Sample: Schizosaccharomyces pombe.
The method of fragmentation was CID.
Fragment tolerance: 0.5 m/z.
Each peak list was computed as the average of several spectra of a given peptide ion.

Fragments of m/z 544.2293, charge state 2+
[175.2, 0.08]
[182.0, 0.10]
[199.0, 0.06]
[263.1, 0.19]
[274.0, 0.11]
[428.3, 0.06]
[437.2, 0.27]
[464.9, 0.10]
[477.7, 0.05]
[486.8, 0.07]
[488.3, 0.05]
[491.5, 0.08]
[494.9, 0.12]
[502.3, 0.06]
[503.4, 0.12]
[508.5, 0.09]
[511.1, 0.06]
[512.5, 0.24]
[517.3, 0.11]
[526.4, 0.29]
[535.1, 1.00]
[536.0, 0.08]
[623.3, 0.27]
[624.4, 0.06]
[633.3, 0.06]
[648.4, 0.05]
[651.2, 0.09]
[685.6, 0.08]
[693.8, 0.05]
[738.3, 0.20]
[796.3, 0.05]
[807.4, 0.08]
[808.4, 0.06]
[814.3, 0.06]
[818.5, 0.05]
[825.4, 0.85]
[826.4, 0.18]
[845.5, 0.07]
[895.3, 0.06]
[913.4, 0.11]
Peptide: DM(+15.99)SDWYVR
Certainty: 99%
Chemical formula: C47H66N12O16S | Matched intensity: 64% | Backbone bonds with an ion: 7 of 7 | Source protein: Probable acid phosphatase SPBC4.06 (SPBC4.06, Q9USS6) | Location: 404-411 | Order taken from the database: none
Identified fragments: 175.2 y1, 263.1 b2, 437.2 y3, 477.7 y7-H2O++, 486.8 y7++, 535.1 precursor-H2O++, 623.3 y4, 624.4 y4 isotope, 633.3 b5-H2O, 651.2 b5, 738.3 y5, 796.3 b6-H2O, 807.4 y6-H2O, 814.3 b6, 825.4 y6, 826.4 y6 isotope, 895.3 b7-H2O, 913.4 b7